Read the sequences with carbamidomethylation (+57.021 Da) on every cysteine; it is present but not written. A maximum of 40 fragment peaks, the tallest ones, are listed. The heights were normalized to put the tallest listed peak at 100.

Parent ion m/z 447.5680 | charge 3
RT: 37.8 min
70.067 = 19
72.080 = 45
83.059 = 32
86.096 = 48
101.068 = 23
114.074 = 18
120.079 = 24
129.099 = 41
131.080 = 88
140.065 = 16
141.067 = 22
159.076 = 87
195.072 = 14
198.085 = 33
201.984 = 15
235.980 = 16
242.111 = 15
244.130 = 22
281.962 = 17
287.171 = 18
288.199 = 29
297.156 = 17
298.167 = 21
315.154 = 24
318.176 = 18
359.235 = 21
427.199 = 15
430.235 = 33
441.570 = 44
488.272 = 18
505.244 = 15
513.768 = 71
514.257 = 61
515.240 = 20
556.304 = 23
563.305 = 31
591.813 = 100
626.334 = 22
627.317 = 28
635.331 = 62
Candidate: ASGVSAQLLSHDR - confident
Error: -1.7 ppm
Explained intensity: 57%
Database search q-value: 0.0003
Precursor neutral mass: 1339.682 Da
Peaks accounted for:
72.080  imm. V
86.096  imm. L/I
131.080  a2+
141.067  b2-H2O+
159.076  b2+
198.085  b3-H2O+
244.130  internal SGV
297.156  b4-H2O+
427.199  y3+
441.570  parent-H2O+++
513.768  y9++
563.305  y10++
591.813  y11++
626.334  y12-H2O++
627.317  y5+
635.331  y12++

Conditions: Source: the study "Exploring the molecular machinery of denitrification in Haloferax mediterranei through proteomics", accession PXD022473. In terms of species, the sample is from Haloferax mediterranei ATCC 33500. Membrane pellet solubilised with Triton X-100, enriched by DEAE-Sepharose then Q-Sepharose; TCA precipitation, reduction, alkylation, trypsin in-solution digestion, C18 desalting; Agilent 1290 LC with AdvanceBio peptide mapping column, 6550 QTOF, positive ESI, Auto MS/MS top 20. Experimental condition: strain: R-4 (ATCC 33500); material: membrane fraction (detergent micelles); genotype: wild type; treatment: anaerobic with 50 mM nitrate (denitrifying); time: 6 days anaerobic incubation; medium: 20% salt water with 0.5% yeast extract; extract: Triton X-100 solubilised membrane proteins; method: reversed-phase peptide LC, positive ESI QTOF, Auto MS/MS. The digest was prepared with trypsin. These are CID spectra.